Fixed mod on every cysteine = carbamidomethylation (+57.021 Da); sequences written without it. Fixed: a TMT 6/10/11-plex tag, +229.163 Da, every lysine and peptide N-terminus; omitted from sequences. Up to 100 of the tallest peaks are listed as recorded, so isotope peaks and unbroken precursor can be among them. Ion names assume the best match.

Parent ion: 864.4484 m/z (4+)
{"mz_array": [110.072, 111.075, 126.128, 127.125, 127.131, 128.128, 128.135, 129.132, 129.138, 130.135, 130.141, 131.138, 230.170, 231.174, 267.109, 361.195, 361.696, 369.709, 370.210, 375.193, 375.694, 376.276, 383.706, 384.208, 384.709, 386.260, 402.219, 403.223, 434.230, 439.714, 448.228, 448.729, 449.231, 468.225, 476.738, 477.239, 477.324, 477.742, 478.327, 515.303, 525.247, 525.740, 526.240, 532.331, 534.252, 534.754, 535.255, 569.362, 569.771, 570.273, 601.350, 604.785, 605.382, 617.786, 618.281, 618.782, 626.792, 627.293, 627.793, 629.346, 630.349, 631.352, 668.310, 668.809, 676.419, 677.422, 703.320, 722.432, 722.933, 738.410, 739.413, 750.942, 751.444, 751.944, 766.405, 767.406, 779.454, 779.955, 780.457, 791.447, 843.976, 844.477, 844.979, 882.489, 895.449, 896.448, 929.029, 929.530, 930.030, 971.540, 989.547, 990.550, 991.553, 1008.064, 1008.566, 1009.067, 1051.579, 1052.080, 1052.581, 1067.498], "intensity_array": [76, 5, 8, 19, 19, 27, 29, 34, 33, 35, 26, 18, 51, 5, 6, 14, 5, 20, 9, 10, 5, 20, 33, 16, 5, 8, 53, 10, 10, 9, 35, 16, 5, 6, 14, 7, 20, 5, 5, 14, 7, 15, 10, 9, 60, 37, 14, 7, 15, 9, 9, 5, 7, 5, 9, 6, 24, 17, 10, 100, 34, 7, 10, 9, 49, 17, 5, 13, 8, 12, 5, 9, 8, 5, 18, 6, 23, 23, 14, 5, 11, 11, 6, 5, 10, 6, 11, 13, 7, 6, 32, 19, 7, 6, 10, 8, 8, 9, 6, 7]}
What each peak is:
y_1 376.276
y_2 477.324
y_3 605.382
y_4 676.419
y_5 791.447
y_7 989.547
y_9^2 722.432
y_10^2 750.942
y_11^2 779.454
y_12^2 843.976
y_14^2 929.029
y_16^2 1008.064
y_17^2 1051.579
b_2 402.219
b_3 515.303
b_4 629.346
b_5 766.405
b_5^2 383.706
b_6 895.449
b_6^2 448.228
b_7^2 476.738
b_8 1067.498
b_8^2 534.252
b_9^2 569.771
b_10^2 626.792
y_7-H2O 971.540
b_5-NH3^2 375.193
b_6-NH3^2 439.714
b_7-NH3^2 468.225
b_8-H2O^2 525.247
b_8-NH3^2 525.740
b_10-H2O^2 617.786
b_10-NH3^2 618.281
b_11-H2O^2 668.310
a_4 601.350
a_5 738.410
HE internal 267.109
GGPK internal 569.362
imm H 110.072
intact tag 230.170
reporter 126.128
reporter 127.125
reporter 127.131
reporter 128.128
reporter 128.135
reporter 129.132
reporter 129.138
reporter 130.135
reporter 130.141
reporter 131.138
imm H 13C 111.075
intact tag 13C 231.174
b_5-NH3^2 13C 375.694
b_5^2 13C 384.208
b_5^2 13C2 384.709
b_2 13C 403.223
b_6^2 13C 448.729
b_6^2 13C2 449.231
b_7^2 13C 477.239
b_7^2 13C2 477.742
y_2 13C 478.327
b_8-NH3^2 13C 526.240
b_8^2 13C 534.754
b_8^2 13C2 535.255
b_9^2 13C 570.273
b_10-NH3^2 13C 618.782
b_10^2 13C 627.293
b_10^2 13C2 627.793
b_4 13C 630.349
b_4 13C2 631.352
b_11-H2O^2 13C 668.809
y_4 13C 677.422
y_9^2 13C 722.933
a_5 13C 739.413
y_10^2 13C 751.444
y_10^2 13C2 751.944
b_5 13C 767.406
y_11^2 13C 779.955
y_11^2 13C2 780.457
y_12^2 13C 844.477
y_12^2 13C2 844.979
b_6 13C 896.448
y_14^2 13C 929.530
y_14^2 13C2 930.030
y_7 13C 990.550
y_7 13C2 991.553
y_16^2 13C 1008.566
y_16^2 13C2 1009.067
y_17^2 13C 1052.080
y_17^2 13C2 1052.581
Best hit: GDLNHEGDANTSGTGLEGGPKPTDAQTK
Assignment confidence: very high, 99%
Modifications: only the fixed ones; Molecular formula: C136[13C]12H239N38[15N]3O53; Mass error: +1.9 ppm; Share of listed intensity explained: 94%; Species: Mus musculus; Neutral mass: 3453.764 Da; Residues whose order the peaks leave open: G1-D2, G13-T14, G15-L16, P20-K21, P22-T23

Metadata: The sample was taken from Mus musculus. Sample conditions: strain: C57BL/6 background; material: tibialis anterior muscle; health: mixed: healthy and Duchenne muscular dystrophy models; time: 16 weeks of age; multiplexed genotypes: wild type, mdx, mdx52 (3 mice each); fraction: IEF fraction 36. Digested with trypsin. Measured on Q Exactive (HCD).